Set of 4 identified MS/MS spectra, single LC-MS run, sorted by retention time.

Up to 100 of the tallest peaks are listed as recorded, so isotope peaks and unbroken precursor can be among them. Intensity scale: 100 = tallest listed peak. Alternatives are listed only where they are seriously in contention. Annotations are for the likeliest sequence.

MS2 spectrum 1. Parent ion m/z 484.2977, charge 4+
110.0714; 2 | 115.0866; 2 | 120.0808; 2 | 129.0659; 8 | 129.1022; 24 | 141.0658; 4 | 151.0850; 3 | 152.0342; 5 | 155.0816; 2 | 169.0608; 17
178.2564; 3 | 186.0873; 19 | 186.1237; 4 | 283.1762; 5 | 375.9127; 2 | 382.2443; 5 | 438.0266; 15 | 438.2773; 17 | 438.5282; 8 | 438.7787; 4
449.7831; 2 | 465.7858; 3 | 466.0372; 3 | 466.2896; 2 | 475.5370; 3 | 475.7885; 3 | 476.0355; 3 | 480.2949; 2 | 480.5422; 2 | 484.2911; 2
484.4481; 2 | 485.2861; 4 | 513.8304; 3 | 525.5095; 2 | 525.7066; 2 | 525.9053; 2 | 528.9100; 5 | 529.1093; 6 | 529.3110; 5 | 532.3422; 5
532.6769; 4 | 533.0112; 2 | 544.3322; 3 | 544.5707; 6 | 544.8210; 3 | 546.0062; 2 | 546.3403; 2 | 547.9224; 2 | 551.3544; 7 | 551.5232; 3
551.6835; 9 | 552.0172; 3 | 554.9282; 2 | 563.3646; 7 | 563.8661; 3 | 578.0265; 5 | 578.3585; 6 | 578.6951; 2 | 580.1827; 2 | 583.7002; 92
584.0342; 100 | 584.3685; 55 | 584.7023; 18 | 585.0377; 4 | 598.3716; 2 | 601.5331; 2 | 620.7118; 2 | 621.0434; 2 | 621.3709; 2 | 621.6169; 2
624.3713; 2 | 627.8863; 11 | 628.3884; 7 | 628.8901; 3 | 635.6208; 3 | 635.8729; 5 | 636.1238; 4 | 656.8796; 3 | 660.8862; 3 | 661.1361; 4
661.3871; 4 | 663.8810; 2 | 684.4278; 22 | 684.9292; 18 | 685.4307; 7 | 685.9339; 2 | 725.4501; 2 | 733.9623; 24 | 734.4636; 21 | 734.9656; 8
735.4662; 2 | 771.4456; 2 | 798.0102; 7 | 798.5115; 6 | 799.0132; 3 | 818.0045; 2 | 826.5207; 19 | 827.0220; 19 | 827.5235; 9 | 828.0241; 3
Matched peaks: 449.7831 -> y8++; 513.8304 -> y9++ +K; 563.3646 -> y10++ +V; 375.9127 -> y10+++; 627.8863 -> y11++ +E; 684.4278 -> y12++ +I; 733.9623 -> y13++ +V; 798.0102 -> y14++ +K; 532.3422 -> y14+++; 826.5207 -> y15++ +G; 551.3544 -> y15+++; 583.7002 -> y16+++ +P; 438.0266 -> y16++++; 186.0873 -> b2+ +GQ; 725.4501 -> y13-NH3++; 818.0045 -> y15-NH3++; 169.0608 -> b2-NH3+; 155.0816 -> internal PG; 186.1237 -> internal GK; 283.1762 -> internal PGK; 382.2443 -> internal PGKV; 624.3713 -> internal PGKVIE; 438.2773 -> y16++++ isotope; 438.5282 -> y16++++ 2nd isotope; 438.7787 -> y16++++ 3rd isotope; 532.6769 -> y14+++ isotope; 533.0112 -> y14+++ 2nd isotope; 551.6835 -> y15+++ isotope; 552.0172 -> y15+++ 2nd isotope; 563.8661 -> y10++ isotope; 584.0342 -> y16+++ isotope; 584.3685 -> y16+++ 2nd isotope; 584.7023 -> y16+++ 3rd isotope; 628.3884 -> y11++ isotope; 628.8901 -> y11++ 2nd isotope; 684.9292 -> y12++ isotope; 685.4307 -> y12++ 2nd isotope; 685.9339 -> y12++ 3rd isotope; 734.4636 -> y13++ isotope; 734.9656 -> y13++ 2nd isotope; 735.4662 -> y13++ 3rd isotope; 798.5115 -> y14++ isotope; 799.0132 -> y14++ 2nd isotope; 827.0220 -> y15++ isotope; 827.5235 -> y15++ 2nd isotope; 828.0241 -> y15++ 3rd isotope
Sequence: GQPGKVIEVKAKRRTGPL
Confidence: very high, 99%
Modified residues: none
Monoisotopic mass: 1933.1585 Da
Taxon: Homo sapiens
Order not fixed by the main ion series: G1-Q2, A11-L18

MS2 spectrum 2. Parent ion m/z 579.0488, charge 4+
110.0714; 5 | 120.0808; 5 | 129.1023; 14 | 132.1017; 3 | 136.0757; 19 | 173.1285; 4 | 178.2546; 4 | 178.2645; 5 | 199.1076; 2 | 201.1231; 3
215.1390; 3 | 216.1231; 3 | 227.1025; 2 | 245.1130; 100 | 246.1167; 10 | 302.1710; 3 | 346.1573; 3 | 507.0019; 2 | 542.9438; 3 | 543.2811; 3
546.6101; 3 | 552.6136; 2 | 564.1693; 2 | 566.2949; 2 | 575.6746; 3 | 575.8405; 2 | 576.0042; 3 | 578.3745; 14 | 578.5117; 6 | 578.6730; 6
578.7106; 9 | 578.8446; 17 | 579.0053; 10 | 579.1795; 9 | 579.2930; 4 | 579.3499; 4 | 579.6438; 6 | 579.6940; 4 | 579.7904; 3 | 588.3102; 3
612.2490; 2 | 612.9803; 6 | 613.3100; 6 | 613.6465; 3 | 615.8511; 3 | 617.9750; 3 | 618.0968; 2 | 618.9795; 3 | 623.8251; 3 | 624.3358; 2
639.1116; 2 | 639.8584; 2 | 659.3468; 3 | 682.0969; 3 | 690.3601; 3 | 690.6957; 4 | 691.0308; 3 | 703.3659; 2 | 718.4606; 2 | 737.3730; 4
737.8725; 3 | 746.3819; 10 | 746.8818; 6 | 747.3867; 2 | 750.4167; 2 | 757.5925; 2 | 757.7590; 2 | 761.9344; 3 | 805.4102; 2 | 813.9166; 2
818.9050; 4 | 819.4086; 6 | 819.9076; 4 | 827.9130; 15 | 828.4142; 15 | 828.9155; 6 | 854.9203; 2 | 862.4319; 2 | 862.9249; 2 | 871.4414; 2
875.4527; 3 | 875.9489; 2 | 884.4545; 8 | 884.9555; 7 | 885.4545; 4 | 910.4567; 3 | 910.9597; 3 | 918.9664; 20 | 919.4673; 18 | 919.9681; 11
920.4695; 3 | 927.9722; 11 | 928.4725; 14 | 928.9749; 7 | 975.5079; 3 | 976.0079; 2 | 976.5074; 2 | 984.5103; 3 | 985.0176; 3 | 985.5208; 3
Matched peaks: 245.1130 -> y2+ +PE; 346.1573 -> y3+ +T; 884.4545 -> b8+; 588.3102 -> b10++ +KY; 623.8251 -> b11++ +A; 659.3468 -> b12++ +A; 746.3819 -> b14++ +SS; 827.9130 -> b15++ +Y; 927.9722 -> b17++ +LS; 618.9795 -> b17+++; 984.5103 -> b18++ +L; 690.3601 -> b19+++ +T; 227.1025 -> y2-H2O+; 737.3730 -> b14-H2O++; 818.9050 -> b15-H2O++; 819.4086 -> b15-NH3++; 875.4527 -> b16-H2O++; 918.9664 -> b17-H2O++; 975.5079 -> b18-H2O++; 173.1285 -> internal LS-CO; 199.1076 -> internal TP; 201.1231 -> internal LS; 215.1390 -> internal LT; 302.1710 -> internal SLT; 136.0757 -> immonium Y; 246.1167 -> y2+ isotope; 690.6957 -> b19+++ isotope; 691.0308 -> b19+++ 2nd isotope; 737.8725 -> b14-H2O++ isotope; 746.8818 -> b14++ isotope; 747.3867 -> b14++ 2nd isotope; 819.9076 -> b15-NH3++ isotope; 828.4142 -> b15++ isotope; 828.9155 -> b15++ 2nd isotope; 875.9489 -> b16-H2O++ isotope; 885.4545 -> b8+ isotope; 919.4673 -> b17-H2O++ isotope; 919.9681 -> b17-H2O++ 2nd isotope; 920.4695 -> b17-H2O++ 3rd isotope; 928.4725 -> b17++ isotope; 928.9749 -> b17++ 2nd isotope; 976.0079 -> b18-H2O++ isotope; 976.5074 -> b18-H2O++ 2nd isotope; 985.0176 -> b18++ isotope; 985.5208 -> b18++ 2nd isotope
Sequence: KPSKQSNNKYAASSYLSLTPE
Confidence: very high, 99%
Modified residues: none
Monoisotopic mass: 2312.1648 Da
Order not fixed by the main ion series: K1-N8, K9-Y10, L16-S17, P20-E21

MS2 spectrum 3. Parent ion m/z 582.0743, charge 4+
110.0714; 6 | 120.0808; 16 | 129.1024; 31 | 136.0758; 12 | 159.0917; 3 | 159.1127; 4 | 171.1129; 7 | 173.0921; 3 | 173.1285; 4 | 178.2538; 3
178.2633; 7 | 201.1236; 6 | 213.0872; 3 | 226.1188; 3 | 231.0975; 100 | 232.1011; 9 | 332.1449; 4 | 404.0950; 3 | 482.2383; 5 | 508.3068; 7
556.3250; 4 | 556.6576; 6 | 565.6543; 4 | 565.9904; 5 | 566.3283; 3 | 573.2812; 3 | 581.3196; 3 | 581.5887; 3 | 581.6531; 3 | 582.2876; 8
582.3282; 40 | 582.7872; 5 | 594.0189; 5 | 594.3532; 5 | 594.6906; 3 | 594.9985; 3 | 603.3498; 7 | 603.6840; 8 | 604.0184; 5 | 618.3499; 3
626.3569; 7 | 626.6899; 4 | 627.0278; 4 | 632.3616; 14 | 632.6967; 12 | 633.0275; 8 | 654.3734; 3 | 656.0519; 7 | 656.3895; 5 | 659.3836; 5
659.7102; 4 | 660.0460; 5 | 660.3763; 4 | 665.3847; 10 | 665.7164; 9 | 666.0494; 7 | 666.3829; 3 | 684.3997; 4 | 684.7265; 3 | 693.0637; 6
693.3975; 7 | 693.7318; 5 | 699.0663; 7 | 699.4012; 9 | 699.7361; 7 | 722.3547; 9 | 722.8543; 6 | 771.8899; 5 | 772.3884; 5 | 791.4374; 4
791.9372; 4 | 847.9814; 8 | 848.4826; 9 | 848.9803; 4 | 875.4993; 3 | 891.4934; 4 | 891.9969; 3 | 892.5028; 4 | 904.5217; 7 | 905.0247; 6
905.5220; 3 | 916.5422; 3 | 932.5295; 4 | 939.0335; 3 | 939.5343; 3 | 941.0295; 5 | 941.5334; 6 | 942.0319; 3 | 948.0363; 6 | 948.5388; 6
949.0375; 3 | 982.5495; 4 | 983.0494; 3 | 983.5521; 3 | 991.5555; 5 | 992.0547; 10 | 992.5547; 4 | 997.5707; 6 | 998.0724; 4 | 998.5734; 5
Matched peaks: 231.0975 -> y2+ +PD; 332.1449 -> y3+ +T; 171.1129 -> b2+ +IG; 916.5422 -> b8+; 508.3068 -> b9++ +V; 791.4374 -> b13++; 847.9814 -> b14++ +L; 565.6543 -> b14+++; 904.5217 -> b15++ +I; 603.3498 -> b15+++; 948.0363 -> b16++ +S; 632.3616 -> b16+++; 997.5707 -> b17++ +V; 699.0663 -> b18+++ +T; 213.0872 -> y2-H2O+; 939.0335 -> b16-H2O++; 173.1285 -> internal IS-CO; 201.1236 -> internal IS; 110.0714 -> immonium H; 120.0808 -> immonium F; 159.0917 -> immonium W; 232.1011 -> y2+ isotope; 565.9904 -> b14+++ isotope; 566.3283 -> b14+++ 2nd isotope; 603.6840 -> b15+++ isotope; 604.0184 -> b15+++ 2nd isotope; 632.6967 -> b16+++ isotope; 633.0275 -> b16+++ 2nd isotope; 699.4012 -> b18+++ isotope; 699.7361 -> b18+++ 2nd isotope; 791.9372 -> b13++ isotope; 848.4826 -> b14++ isotope; 848.9803 -> b14++ 2nd isotope; 905.0247 -> b15++ isotope; 905.5220 -> b15++ 2nd isotope; 939.5343 -> b16-H2O++ isotope; 948.5388 -> b16++ isotope; 949.0375 -> b16++ 2nd isotope; 998.0724 -> b17++ isotope; 998.5734 -> b17++ 2nd isotope
Sequence: IGFSNRIKVWKDHLISVTPD
Confidence: very high, 99%
Modified residues: none
Monoisotopic mass: 2324.2641 Da
Taxon: Homo sapiens
Order not fixed by the main ion series: I1-G2, F3-K8, W10-H13, P19-D20

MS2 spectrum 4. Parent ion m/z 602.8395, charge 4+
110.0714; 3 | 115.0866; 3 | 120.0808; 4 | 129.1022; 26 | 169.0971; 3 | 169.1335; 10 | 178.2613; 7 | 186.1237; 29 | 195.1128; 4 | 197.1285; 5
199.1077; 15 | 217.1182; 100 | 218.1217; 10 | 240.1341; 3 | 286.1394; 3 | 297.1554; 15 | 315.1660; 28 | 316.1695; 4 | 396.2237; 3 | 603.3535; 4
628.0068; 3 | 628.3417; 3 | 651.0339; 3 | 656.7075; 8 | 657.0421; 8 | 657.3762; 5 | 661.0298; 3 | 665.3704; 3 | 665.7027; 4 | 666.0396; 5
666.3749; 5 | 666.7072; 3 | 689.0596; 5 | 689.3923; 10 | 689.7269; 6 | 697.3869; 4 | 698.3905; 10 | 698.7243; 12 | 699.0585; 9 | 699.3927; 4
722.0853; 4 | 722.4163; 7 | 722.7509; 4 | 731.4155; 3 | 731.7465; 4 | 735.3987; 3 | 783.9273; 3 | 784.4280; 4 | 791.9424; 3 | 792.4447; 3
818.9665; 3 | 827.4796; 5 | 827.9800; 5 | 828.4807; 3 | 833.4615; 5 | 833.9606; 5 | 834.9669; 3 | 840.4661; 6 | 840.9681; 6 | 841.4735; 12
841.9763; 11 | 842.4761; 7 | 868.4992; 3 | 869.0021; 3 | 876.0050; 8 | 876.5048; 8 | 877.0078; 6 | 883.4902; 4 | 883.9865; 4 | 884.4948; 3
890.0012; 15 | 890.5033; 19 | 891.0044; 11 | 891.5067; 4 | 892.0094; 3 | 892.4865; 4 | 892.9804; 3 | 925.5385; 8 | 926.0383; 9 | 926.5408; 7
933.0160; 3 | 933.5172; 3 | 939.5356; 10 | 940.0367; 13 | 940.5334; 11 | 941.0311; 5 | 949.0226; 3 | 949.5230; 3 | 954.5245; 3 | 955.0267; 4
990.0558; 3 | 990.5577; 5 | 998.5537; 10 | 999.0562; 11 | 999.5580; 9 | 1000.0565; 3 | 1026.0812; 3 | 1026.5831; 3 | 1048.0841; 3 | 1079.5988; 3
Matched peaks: 217.1182 -> y2+ +PT; 186.1237 -> b2+ +GK; 315.1660 -> b3+ +E; 697.3869 -> b12++; 892.4865 -> b15++ +KFD; 949.0226 -> b16++ +L; 998.5537 -> b17++ +V; 698.3905 -> b18+++ +P; 731.4155 -> b19+++ +V; 199.1077 -> y2-H2O+; 722.4163 -> y7-H2O+; 841.4735 -> y14-NH3++; 990.5577 -> y17-NH3++; 169.0971 -> b2-NH3+; 297.1554 -> b3-H2O+; 990.0558 -> b17-NH3++; 169.1335 -> internal VP-CO; 197.1285 -> internal VP; 396.2237 -> internal PGLQ; 120.0808 -> immonium F; 218.1217 -> y2+ isotope; 316.1695 -> b3+ isotope; 698.7243 -> b18+++ isotope; 699.0585 -> b18+++ 2nd isotope; 699.3927 -> b18+++ 3rd isotope; 731.7465 -> b19+++ isotope; 841.9763 -> y14-NH3++ isotope; 842.4761 -> y14-NH3++ 2nd isotope; 892.9804 -> b15++ isotope; 949.5230 -> b16++ isotope; 999.0562 -> b17++ isotope; 999.5580 -> b17++ 2nd isotope; 1000.0565 -> b17++ 3rd isotope
Sequence: GKEPGLQIWRVEKFDLVPVPT
Confidence: very high, 99%
Modified residues: none
Monoisotopic mass: 2407.3264 Da
Taxon: Homo sapiens
Order not fixed by the main ion series: G1-K2, P4-E12, K13-D15, P20-T21

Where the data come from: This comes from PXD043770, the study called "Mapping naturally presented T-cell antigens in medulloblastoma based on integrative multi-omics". The sample was sourced from Homo sapiens. Experimental condition: material: brain tumor tissue; clinical group: medulloblastoma; extract: HLA class II immunoprecipitation (Tü39 and L243). No enzymatic digestion preceded the measurement of these peptides. The measurements used Orbitrap Fusion Lumos as the mass spectrometer and HCD for fragmentation.